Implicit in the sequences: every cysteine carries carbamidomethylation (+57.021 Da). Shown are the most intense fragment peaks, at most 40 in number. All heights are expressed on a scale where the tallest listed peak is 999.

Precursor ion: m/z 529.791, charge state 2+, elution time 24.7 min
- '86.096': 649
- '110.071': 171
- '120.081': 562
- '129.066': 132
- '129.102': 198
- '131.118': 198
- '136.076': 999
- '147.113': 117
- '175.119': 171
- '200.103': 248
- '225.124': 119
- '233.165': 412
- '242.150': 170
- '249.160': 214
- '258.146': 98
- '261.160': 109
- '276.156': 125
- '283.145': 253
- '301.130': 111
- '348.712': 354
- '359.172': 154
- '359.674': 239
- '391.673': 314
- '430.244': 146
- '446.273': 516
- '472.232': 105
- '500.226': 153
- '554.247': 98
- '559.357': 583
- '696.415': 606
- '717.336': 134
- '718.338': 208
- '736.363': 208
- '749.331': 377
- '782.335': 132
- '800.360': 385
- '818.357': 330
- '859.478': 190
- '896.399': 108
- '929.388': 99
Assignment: GAAYHIGTLR
Confidence: 0.99
Alternative assignments: none close
Chemical formula: C47H75N15O13 | Calculated mass: 1057.5669 Da | Backbone bonds with an ion: 6 of 9 | Precursor neutral mass: 1057.567 Da | Order not shown by the fragments: G1-A2, G7-L9
Explained peaks: 136.076 [imm(Y)], 86.096 [imm(L/I)], 696.415 [y6], 559.357 [y5], 446.273 [y4], 348.712 [y6++], 200.103 [b3], 859.478 [y7], 175.119 [y1], 110.071 [imm(H)], 500.226 [b5], 430.244 [y7++], 129.066 [b2], 301.130 [int. YH], 472.232 [a5]

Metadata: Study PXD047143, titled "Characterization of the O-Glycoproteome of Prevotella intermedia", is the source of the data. organism=Prevotella intermedia ATCC 25611 = DSM 20706. Digestion of the proteins employed trypsin. Analysis was carried out on Orbitrap Fusion Lumos.